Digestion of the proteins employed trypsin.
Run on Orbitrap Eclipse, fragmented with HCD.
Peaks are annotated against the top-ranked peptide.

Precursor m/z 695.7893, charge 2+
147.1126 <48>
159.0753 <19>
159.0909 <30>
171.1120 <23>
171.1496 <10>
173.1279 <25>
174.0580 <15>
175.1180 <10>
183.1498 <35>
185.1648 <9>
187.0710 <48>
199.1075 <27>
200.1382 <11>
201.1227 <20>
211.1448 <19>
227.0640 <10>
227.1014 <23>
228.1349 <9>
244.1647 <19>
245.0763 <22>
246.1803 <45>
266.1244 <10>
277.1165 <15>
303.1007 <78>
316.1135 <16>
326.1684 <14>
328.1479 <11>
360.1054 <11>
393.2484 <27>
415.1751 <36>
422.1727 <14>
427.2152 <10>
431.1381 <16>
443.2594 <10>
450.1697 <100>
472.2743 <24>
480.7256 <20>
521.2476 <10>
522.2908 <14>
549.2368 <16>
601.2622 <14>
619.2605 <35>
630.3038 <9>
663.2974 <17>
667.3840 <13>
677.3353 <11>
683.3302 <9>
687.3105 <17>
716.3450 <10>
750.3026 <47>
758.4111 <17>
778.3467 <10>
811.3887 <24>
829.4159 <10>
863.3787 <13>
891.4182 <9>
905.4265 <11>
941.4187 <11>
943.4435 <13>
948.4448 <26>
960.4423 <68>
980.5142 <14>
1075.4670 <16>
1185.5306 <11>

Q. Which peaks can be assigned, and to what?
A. y3 +HQM at 415.1751, y5 +GF at 619.2605, y6 +M at 750.3026, y7 +I at 863.3787, y8 +P at 960.4423, y8++ at 480.7256, y9 +D at 1075.4670, b2 +AD at 187.0710, b3 +E at 316.1135, b4 +D at 431.1381, a2 at 159.0753, int(DPI) at 326.1684, int(DED) at 360.1054, int(PIMGFH) at 683.3302

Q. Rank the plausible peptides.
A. {"ADEDPIMGFHQM": 0.99}

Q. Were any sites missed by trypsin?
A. Missed cleavages: none.

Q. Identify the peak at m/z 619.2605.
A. The ion observed at m/z 619.2605 is y5. It represents the last 5 residues (GFHQM), charge 1+.

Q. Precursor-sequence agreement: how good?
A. Theoretical m/z 695.7919; mass error -3.8 ppm.